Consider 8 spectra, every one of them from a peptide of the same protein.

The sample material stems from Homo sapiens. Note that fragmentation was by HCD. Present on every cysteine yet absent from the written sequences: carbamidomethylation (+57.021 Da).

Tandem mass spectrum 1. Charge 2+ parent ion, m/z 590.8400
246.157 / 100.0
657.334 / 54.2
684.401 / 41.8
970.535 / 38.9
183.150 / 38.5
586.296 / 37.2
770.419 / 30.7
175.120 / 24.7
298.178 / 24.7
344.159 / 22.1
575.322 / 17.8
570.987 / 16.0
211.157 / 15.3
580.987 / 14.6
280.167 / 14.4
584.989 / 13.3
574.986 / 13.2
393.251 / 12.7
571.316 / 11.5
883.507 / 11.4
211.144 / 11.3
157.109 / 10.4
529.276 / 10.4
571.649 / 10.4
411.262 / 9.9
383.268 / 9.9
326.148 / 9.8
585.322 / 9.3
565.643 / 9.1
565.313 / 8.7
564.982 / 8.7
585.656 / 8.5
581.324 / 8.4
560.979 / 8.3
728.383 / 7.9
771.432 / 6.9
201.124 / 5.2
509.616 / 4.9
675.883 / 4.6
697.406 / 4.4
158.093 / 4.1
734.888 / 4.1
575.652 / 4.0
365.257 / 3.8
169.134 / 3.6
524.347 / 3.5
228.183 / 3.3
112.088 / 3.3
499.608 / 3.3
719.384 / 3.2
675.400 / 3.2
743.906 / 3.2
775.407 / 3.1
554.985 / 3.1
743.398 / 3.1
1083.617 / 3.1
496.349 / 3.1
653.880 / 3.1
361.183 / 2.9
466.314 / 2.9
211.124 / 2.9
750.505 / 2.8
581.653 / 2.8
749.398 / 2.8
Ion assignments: 175.120 = y1 +R | 246.157 = y2 +A | 361.183 = y3 +D | 529.276 = y5 +PA | 586.296 = y6 +G | 657.334 = y7 +A | 770.419 = y8 +L | 883.507 = y9 +L | 970.535 = y10 +S | 1083.617 = y11 +L | 211.144 = b2 +PL | 298.178 = b3 +S | 411.262 = b4 +L | 524.347 = b5 +L | 157.109 = y1-18 | 158.093 = y1-17 | 344.159 = y3-17 | 280.167 = b3-18 | 393.251 = b4-18 | 183.150 = a2 | 383.268 = a4 | 496.349 = a5 | 201.124 = LS internal | 112.088 = immonium R-17
Peptide call: PLSLLAGPADAR
Assignment confidence: 99%
Lower-ranked matches: none found

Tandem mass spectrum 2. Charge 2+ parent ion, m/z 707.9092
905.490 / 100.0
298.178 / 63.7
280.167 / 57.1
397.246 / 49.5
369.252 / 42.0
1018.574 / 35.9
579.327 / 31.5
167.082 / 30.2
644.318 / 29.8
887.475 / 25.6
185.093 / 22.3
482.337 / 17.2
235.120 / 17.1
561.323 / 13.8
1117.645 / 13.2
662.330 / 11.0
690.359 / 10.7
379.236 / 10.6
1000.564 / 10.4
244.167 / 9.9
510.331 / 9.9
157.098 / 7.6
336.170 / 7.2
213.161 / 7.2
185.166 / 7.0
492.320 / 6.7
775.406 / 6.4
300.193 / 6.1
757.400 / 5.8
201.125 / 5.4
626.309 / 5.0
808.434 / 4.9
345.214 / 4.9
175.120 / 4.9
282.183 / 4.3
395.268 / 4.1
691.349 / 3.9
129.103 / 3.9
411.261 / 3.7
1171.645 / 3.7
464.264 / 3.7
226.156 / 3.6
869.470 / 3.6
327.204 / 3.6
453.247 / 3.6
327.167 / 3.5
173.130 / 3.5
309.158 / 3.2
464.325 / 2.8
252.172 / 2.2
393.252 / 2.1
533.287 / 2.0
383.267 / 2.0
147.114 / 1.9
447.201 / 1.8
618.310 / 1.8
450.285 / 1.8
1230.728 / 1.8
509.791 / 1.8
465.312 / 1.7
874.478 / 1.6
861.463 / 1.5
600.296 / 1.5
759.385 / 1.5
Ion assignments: 147.114 = y1 +K | 244.167 = y2 +P | 345.214 = y3 +T | 579.327 = y5 +PH | 808.434 = y7 +TQ | 905.490 = y8 +P | 453.247 = y8^2 | 1018.574 = y9 +L | 509.791 = y9^2 | 1117.645 = y10 +V | 1230.728 = y11 +L | 185.093 = b2 +PS | 298.178 = b3 +L | 397.246 = b4 +V | 510.331 = b5 +L | 1171.645 = b11 | 129.103 = y1-18 | 226.156 = y2-18 | 327.204 = y3-18 | 464.264 = y4-18 | 561.323 = y5-18 | 690.359 = y6-17 | 887.475 = y8-18 | 1000.564 = y9-18 | 167.082 = b2-18 | 280.167 = b3-18 | 379.236 = b4-18 | 492.320 = b5-18 | 157.098 = a2 | 369.252 = a4 | 482.337 = a5 | 173.130 = SL-28 internal | 185.166 = LV-28 internal | 201.125 = SL internal | 213.161 = LV internal | 235.120 = PH internal | 282.183 = SLV-18 internal | 300.193 = SLV internal | 309.158 = PTQ-18 internal | 327.167 = PTQ internal | 336.170 = PHT internal | 411.261 = VLPT internal | 662.330 = PTQPHT internal
Peptide call: PSLVLPTQPHTPK
Assignment confidence: 99%
Lower-ranked matches: none found

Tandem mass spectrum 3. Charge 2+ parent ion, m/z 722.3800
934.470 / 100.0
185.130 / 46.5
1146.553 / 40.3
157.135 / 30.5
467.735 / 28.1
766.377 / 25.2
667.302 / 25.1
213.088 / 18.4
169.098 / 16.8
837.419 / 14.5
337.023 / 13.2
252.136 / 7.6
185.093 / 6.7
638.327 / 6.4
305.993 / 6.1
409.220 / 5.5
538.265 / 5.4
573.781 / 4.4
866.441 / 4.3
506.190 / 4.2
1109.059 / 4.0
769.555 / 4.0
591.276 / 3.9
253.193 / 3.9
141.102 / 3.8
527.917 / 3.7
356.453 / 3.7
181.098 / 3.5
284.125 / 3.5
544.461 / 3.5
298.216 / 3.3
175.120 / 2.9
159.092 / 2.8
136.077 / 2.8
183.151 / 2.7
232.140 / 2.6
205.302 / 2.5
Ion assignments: 175.120 = y1 +R | 409.220 = y3 +SF | 538.265 = y4 +E | 667.302 = y5 +E | 766.377 = y6 +V | 837.419 = y7 +A | 934.470 = y8 +P | 467.735 = y8^2 | 1146.553 = y10 +PD | 573.781 = y10^2 | 185.130 = b2 +AL | 298.216 = b3 +L | 157.135 = a2 | 141.102 = PA-28 internal | 169.098 = PA internal | 185.093 = PD-28 internal | 213.088 = PD internal | 284.125 = DPA internal
Peptide call: ALLPDPAVEESFR
Assignment confidence: 99%
Lower-ranked matches: none found

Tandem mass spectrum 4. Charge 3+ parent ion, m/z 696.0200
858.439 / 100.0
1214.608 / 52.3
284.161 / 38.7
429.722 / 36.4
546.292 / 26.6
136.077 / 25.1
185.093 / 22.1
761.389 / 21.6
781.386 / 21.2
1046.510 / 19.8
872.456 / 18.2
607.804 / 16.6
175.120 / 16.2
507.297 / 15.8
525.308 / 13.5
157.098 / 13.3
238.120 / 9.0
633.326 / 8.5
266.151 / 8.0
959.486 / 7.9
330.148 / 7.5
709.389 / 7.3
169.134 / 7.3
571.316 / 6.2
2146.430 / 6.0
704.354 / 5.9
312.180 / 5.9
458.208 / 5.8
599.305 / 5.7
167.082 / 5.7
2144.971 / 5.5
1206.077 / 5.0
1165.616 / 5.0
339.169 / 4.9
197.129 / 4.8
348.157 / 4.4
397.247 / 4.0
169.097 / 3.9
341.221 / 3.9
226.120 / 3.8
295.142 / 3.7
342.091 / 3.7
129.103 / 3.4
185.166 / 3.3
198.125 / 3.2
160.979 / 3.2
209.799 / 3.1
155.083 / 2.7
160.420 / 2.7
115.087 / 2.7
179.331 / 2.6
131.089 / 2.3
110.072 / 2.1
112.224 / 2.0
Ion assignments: 175.120 = y1 +R | 312.180 = y2 +H | 546.292 = y4 +PH | 633.326 = y5 +S | 704.354 = y6 +A | 761.389 = y7 +G | 858.439 = y8 +P | 429.722 = y8^2 | 959.486 = y9 +T | 1046.510 = y10 +S | 1214.608 = y12 +PA | 607.804 = y12^2 | 781.386 = y15^2 +PSY | 185.093 = b2 +SP | 284.161 = b3 +V | 397.247 = b4 +L | 525.308 = b6 +GA | 709.389 = b8 +PS | 872.456 = b9 +Y | 167.082 = b2-18 | 266.151 = b3-18 | 507.297 = b6-18 | 157.098 = a2 | 155.083 = PG internal | 169.097 = AP internal | 169.134 = PV-28 internal | 197.129 = PV internal | 226.120 = GAP internal | 330.148 = PSY-18 internal | 341.221 = VLGA internal | 348.157 = PSY internal | 110.072 = immonium H | 136.077 = immonium Y
Peptide call: SPVLGAPSYPASTPGASPHHR
Assignment confidence: 90%
Lower-ranked matches: none found

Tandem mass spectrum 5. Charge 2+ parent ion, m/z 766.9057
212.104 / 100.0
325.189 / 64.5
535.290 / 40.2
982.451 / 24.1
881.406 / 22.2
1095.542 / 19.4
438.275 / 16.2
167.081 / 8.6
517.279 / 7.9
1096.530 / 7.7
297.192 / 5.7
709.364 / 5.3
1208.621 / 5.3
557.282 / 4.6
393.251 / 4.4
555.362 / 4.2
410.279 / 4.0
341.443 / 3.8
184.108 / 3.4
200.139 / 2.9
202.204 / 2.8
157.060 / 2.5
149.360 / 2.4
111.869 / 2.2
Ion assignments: 535.290 = y5 | 709.364 = y7 +SS | 881.406 = y9 +GD | 982.451 = y10 +T | 1095.542 = y11 +L | 1208.621 = y12 +I | 212.104 = b2 +PN | 325.189 = b3 +I | 438.275 = b4 +I | 517.279 = y5-18 | 184.108 = a2 | 297.192 = a3 | 410.279 = a4
Peptide call: PNIILTGDSSPGFSK
Assignment confidence: 99%
Lower-ranked matches: none found

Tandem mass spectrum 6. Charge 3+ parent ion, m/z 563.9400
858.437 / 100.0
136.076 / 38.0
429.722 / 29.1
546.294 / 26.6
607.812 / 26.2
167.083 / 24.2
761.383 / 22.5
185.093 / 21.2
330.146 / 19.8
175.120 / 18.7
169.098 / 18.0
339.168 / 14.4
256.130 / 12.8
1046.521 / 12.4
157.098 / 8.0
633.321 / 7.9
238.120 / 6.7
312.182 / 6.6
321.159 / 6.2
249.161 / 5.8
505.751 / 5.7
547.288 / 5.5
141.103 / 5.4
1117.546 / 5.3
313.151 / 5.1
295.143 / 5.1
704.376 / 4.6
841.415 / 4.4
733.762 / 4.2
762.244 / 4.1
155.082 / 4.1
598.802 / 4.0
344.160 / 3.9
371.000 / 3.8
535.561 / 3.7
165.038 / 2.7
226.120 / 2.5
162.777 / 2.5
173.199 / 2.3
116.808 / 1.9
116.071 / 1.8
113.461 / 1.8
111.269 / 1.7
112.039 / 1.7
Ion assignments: 175.120 = y1 +R | 312.182 = y2 +H | 546.294 = y4 +PH | 633.321 = y5 +S | 761.383 = y7 +GA | 858.437 = y8 +P | 429.722 = y8^2 | 1046.521 = y10 +ST | 1117.546 = y11 +A | 607.812 = y12^2 +P | 226.120 = b3 +GAP | 313.151 = b4 +S | 841.415 = y8-17 | 598.802 = y12-18^2 | 295.143 = b4-18 | 141.103 = AP-28 internal | 155.082 = PG internal | 157.098 = PS-28 internal | 167.083 = PS-18 internal | 169.098 = AP internal | 185.093 = PS internal | 238.120 = APS-18 internal | 256.130 = APS internal | 136.076 = immonium Y
Peptide call: GAPSYPASTPGASPHHR
Assignment confidence: 90%
Lower-ranked matches: none found

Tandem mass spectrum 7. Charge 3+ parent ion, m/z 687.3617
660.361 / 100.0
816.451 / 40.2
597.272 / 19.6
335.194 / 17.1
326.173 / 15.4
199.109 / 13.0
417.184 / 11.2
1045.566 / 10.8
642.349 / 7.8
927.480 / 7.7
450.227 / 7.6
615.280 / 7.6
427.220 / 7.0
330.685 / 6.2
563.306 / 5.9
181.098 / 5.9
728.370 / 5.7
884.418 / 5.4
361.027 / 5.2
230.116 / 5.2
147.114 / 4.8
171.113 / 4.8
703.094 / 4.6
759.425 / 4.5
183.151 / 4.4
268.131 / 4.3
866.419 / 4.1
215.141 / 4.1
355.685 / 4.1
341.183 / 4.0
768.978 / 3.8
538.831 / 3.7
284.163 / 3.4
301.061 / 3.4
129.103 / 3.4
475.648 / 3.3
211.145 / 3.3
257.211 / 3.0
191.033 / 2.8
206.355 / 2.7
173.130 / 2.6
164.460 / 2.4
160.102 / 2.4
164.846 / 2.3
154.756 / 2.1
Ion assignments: 147.114 = y1 +K | 335.194 = y3 +TS | 450.227 = y4 +D | 563.306 = y5 +L | 660.361 = y6 +P | 330.685 = y6^2 | 759.425 = y7 +V | 816.451 = y8 +G | 1045.566 = y10 +TQ | 199.109 = b2 +PT | 417.184 = b4 +MS | 615.280 = b6 +PT | 728.370 = b7 +L | 129.103 = y1-18 | 642.349 = y6-18 | 927.480 = y9-17 | 181.098 = b2-18 | 597.272 = b6-18 | 884.418 = b9-18 | 171.113 = a2 | 183.151 = PL-28 internal | 211.145 = PL internal | 215.141 = TL internal | 230.116 = TQ internal | 326.173 = PLD internal | 427.220 = PLDT internal
Peptide call: PTMSPTLSSITQGVPLDTSK
Assignment confidence: 99%
Lower-ranked matches: none found

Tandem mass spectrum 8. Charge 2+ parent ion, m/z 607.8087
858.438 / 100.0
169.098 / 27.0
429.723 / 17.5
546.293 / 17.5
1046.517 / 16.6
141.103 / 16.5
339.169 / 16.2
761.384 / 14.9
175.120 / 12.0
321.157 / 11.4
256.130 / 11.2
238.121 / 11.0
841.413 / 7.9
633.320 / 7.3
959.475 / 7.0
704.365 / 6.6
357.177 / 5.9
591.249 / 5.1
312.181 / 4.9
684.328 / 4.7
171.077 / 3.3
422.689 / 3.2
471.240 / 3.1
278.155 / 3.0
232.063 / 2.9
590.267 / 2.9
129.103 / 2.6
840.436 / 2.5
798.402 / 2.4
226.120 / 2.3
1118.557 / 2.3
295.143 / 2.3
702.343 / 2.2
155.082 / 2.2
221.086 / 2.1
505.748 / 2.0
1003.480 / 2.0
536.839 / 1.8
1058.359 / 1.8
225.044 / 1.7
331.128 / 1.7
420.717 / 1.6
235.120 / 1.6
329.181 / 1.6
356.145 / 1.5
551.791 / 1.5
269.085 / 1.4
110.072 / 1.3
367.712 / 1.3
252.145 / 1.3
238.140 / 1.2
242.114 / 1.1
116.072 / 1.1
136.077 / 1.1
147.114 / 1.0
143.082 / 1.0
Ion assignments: 175.120 = y1 +R | 312.181 = y2 +H | 546.293 = y4 +PH | 633.320 = y5 +S | 704.365 = y6 +A | 761.384 = y7 +G | 858.438 = y8 +P | 429.723 = y8^2 | 959.475 = y9 +T | 1046.517 = y10 +S | 169.098 = b2 +PA | 256.130 = b3 +S | 357.177 = b4 +T | 840.436 = y8-18 | 841.413 = y8-17 | 420.717 = y8-18^2 | 471.240 = y9-18^2 | 238.121 = b3-18 | 339.169 = b4-18 | 141.103 = a2 | 329.181 = a4 | 155.082 = PG internal | 226.120 = PGA internal | 235.120 = PH internal | 110.072 = immonium H
Peptide call: PASTPGASPHHR
Assignment confidence: 99%
Lower-ranked matches: none found

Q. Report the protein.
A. CREB-regulated transcription coactivator 2 (CRTC2, Q53ET0).

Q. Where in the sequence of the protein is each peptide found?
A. SPVLGAPSYPASTPGASPHHR (408-428), GAPSYPASTPGASPHHR (412-428), PASTPGASPHHR (417-428), PLSLLAGPADAR (434-445), PTMSPTLSSITQGVPLDTSK (457-476), PSLVLPTQPHTPK (491-503), PNIILTGDSSPGFSK (615-629), ALLPDPAVEESFR (676-688).

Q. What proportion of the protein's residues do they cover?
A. 94 of 693 residues, which is 14%.